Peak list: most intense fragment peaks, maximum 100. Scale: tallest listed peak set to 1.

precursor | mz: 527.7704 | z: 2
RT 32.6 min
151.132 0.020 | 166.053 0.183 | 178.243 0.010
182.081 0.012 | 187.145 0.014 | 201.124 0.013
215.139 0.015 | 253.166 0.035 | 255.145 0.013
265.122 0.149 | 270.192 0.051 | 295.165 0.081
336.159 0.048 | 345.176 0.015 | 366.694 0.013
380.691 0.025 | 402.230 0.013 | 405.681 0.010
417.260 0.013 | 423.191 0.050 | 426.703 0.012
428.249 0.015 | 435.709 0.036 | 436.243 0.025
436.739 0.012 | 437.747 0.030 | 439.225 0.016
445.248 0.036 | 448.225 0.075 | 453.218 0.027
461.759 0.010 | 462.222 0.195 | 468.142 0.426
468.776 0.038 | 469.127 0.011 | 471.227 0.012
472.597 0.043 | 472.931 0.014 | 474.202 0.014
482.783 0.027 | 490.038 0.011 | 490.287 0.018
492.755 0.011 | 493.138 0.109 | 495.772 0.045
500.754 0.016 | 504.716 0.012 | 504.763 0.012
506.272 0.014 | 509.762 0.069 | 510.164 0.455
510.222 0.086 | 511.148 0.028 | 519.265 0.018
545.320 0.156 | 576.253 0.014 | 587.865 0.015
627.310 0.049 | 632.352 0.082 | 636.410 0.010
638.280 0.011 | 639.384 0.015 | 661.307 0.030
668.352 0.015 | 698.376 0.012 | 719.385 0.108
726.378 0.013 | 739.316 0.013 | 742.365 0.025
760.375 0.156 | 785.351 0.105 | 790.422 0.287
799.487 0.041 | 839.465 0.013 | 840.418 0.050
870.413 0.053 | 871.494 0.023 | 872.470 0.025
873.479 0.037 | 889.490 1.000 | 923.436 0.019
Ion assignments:
y1: 166.05
y2: 265.12
y3: 336.16
y4: 423.19
y5: 510.22
y6: 638.28
y7: 785.35
y8^2: 471.23
b2: 270.19
b3: 417.26
b4: 545.32
b5: 632.35
b6: 719.39
b7: 790.42
b8: 889.49
b8^2: 445.25
y2-CH4SO: 201.12
y8-H2O: 923.44
y8-H2O^2: 462.22
b2-NH3: 253.17
b8-NH3: 872.47
b8-H2O^2: 436.24
b8-NH3^2: 436.74
p-CH4SO^2: 495.77
internal-SSAV: 345.18
internal-RFQS: 519.27
Likeliest peptide: LRFQSSAVM(ox)
Certainty: almost certain, 99%
Runners-up: none close
Modifications: oxidation on M9
Chemical formula: C45H75N13O14S
Theoretical neutral mass: 1053.5277 Da
Mass error: -1.4 ppm
Explained intensity: 54%
Bonds covered: 8 of 8
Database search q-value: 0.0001

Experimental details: Species of origin: Homo sapiens. Digestion enzyme: none used. MS/MS fragmentation: CID.